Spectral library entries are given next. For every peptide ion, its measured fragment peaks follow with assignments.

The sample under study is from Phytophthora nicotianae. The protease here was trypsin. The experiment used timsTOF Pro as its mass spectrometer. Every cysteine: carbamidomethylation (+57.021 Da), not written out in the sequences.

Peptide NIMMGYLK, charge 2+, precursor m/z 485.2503
```
200.149 1.53
260.197 1.72 <y2>
320.112 3.29 <internal-MMG>
334.178 1.09 <internal-GYL>
352.133 2.45 <internal-MGY>
359.182 1.36
423.261 3.04 <y3>
437.225 1.43
455.182 9.45
462.223 1.77
465.222 3.38
466.218 1.04
480.284 14.50 <y4>
483.183 1.60
513.186 1.45
520.259 2.30
568.267 3.07
596.263 2.51
606.238 1.78
611.324 30.74 <y5>
614.270 1.05
621.313 1.50
676.250 2.20
707.325 1.56
724.332 1.18
742.367 100.00 <y6>
744.367 4.89
747.326 1.22
752.355 6.32
855.440 5.34 <y7>
865.435 22.61
893.434 4.09
935.444 9.23
952.466 2.89
1484.538 1.20
```
Confidence: 99%

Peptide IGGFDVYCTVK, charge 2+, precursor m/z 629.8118
```
228.137 2.57 <b3>
244.093 3.21
305.159 2.69
347.224 5.69 <y3>
349.076 3.21
353.585 5.47
375.205 5.09 <b4>
377.152 16.48
381.182 2.96
388.630 6.08
398.023 3.02
403.202 3.21
420.191 5.04
425.157 2.06
441.195 3.20
445.231 2.23
448.210 5.77
450.259 3.18
465.209 2.10
465.297 3.51
472.222 2.78 <b5-H2O>
478.189 3.90
479.697 5.09
485.712 2.76
487.686 4.52
491.231 4.00
495.245 3.52
498.146 4.58
506.218 2.60
514.763 3.15
517.254 3.21
522.293 2.85
532.344 2.26
543.303 2.92
544.753 3.96 <y9^2>
558.180 5.31
561.308 4.08 <a6>
571.284 2.03 <b6-H2O>
573.655 3.44
581.280 3.14
584.251 3.77
589.299 4.17 <b6>
602.321 2.50
604.313 2.62
605.155 2.06
611.275 2.79
612.251 5.11
612.341 3.56
620.819 2.68
622.342 3.73
622.680 2.12
623.185 4.17
632.736 5.68
640.282 3.23
659.299 3.31
666.317 17.57
668.099 2.62
670.325 27.08 <y5>
672.329 8.46
681.261 8.54
698.275 5.87
714.244 2.68
715.409 3.06
717.305 3.36
742.383 6.92
751.379 2.18 <y6-H2O>
752.364 7.09 <b7>
753.450 5.72
761.421 3.09
767.393 5.93
769.392 21.81 <y6>
772.410 2.54
787.382 3.86
791.487 4.00
795.353 4.05
808.378 2.41
824.386 20.74
847.887 2.23
856.407 2.37
866.424 3.11 <y7-H2O>
868.389 2.30
875.378 3.03
884.421 54.74 <y7>
887.379 4.04
892.024 2.05
915.419 3.59
922.419 3.09
940.428 2.56
980.419 4.30
995.476 2.90
997.508 3.19
1013.510 5.61
1031.470 16.71
1036.523 4.74
1051.500 2.24
1086.621 4.79
1088.516 32.52 <y9>
1143.582 3.84
1145.536 100.00 <y10>
1365.524 3.21
```
Confidence: 99%

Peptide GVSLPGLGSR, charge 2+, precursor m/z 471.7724
```
244.132 5.17 <b3>
276.170 1.05
293.666 1.83 <y6^2>
313.696 1.83
315.137 1.61
317.047 1.59
339.208 5.79 <b4-H2O>
350.710 1.38
365.534 2.41
379.192 1.02
401.190 1.72
407.195 1.48
420.201 1.16
429.685 1.08
430.277 1.29
432.259 1.37 <y4>
445.720 1.05
452.258 1.64
489.279 11.24 <y5>
507.308 1.82
511.282 1.16
530.317 6.19
531.023 1.36
533.265 1.31
540.225 1.40
547.249 1.00
559.344 1.44
569.303 1.43 <y6-NH3>
579.767 1.19
586.334 100.00 <y6>
587.243 1.67
596.357 1.88
602.421 1.73
624.374 1.63 <b7>
631.386 1.48
659.331 1.70
665.363 1.65
668.352 1.19
686.342 1.13
699.419 4.87 <y7>
701.418 1.64
704.390 1.44
714.381 1.61
729.442 2.28
731.430 4.28
735.210 1.01
739.371 1.74
742.419 1.34
760.367 1.12
786.450 43.97 <y8>
812.425 1.19
831.473 1.48
832.429 2.19
839.472 1.28
924.531 2.54
941.562 5.16
944.558 2.48
1069.498 1.99
1175.662 3.24
1189.631 2.08
1219.479 2.73
1363.768 1.56
```
Confidence: 99%

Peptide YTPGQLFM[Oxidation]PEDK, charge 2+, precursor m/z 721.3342
```
396.225 1.68 <internal-PGQL>
488.238 4.54 <y4>
512.242 1.54 <y8^2>
525.344 1.41
529.268 1.57
543.285 1.10
557.285 2.90
579.785 1.72
580.279 2.85 <y10-H2O^2>
590.288 1.28
635.283 3.46 <y5>
640.819 1.34
657.376 1.04
661.369 1.00
690.329 2.50 <internal-PGQLFM[Oxidation]>
767.397 1.23
782.344 5.27 <y6>
784.362 2.23
784.440 1.88
786.436 1.08
808.413 1.03
895.427 3.51 <y7>
897.422 1.44
939.451 2.37
954.448 1.85 <b8>
1016.524 1.15
1023.485 1.98 <y8>
1080.507 1.63 <y9>
1098.600 1.44
1113.550 1.70
1115.543 1.09
1177.558 100.00 <y10>
1278.603 3.00 <y11>
1380.653 1.17
1399.659 1.15
1423.647 15.62
1441.683 20.52
```
Confidence: 99%

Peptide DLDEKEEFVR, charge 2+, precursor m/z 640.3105
```
459.741 1.37 <y7-H2O^2>
550.299 3.25 <y4>
631.316 1.35 <p-H2O^2>
679.345 8.20 <y5>
730.334 1.01 <b6>
807.439 5.45 <y6>
859.366 1.28 <b7>
936.487 6.55 <y7>
1009.442 1.10
1051.505 11.48 <y8>
1164.600 7.49 <y9>
1262.592 3.99
1279.621 100.00 <p>
```
Confidence: 99%